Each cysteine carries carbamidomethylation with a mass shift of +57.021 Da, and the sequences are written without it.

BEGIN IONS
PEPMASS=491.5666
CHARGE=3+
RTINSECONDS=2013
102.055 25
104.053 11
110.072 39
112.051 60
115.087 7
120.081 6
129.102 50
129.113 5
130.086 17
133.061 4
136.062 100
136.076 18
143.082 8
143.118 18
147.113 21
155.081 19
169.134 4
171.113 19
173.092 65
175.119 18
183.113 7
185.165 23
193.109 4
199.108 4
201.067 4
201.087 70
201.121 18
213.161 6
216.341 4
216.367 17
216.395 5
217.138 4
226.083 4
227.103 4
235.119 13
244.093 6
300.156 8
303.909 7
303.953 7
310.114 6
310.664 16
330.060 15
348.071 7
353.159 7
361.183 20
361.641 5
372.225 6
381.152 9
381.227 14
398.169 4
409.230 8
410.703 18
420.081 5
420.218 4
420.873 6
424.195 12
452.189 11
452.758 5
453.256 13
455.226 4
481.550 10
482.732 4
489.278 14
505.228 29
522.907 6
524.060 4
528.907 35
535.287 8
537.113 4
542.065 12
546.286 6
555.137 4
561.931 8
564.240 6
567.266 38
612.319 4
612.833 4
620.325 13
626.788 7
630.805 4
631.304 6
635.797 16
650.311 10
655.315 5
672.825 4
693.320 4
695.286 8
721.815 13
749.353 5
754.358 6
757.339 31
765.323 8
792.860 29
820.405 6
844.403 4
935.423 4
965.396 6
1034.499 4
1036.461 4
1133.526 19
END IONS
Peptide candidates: {"YDREMKDYGPAK": "fairly confident"}
Chemical formula: C64H97N17O21S
Calculated mass: 1471.6766 Da
Mass error: +1.0 ppm
Backbone bonds with an ion: 7 of 11
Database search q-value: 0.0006
Protein match: High mobility group protein B3 (Hmgb3, O54879)
Position in protein: 71-82
Organism: Mus musculus
Ions assigned:
- 147.113: y1+
- 372.225: y4+
- 535.287: y5+
- 650.311: y6+
- 455.226: y8++
- 655.315: y11++
- 564.240: b4+
- 695.286: b5+
- 129.102: y1-H2O+
- 130.086: y1-NH3+
- 201.121: y2-NH3+
- 102.055: immonium E
- 104.053: immonium M
- 129.113: immonium R
- 136.076: immonium Y

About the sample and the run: The sample was prepared from Mus musculus. Proximal and distal colonic epithelium of healthy wild-type mice were compared using a combined metabolomics, lipidomics and proteomics workflow. Each colon region was sampled from four mice in three biopsies each. The proteomics data are label-free. Recorded for this sample: genotype: wild type; health: healthy. Protease: trypsin. The measurements used Q Exactive HF-X as the mass spectrometer and HCD for fragmentation.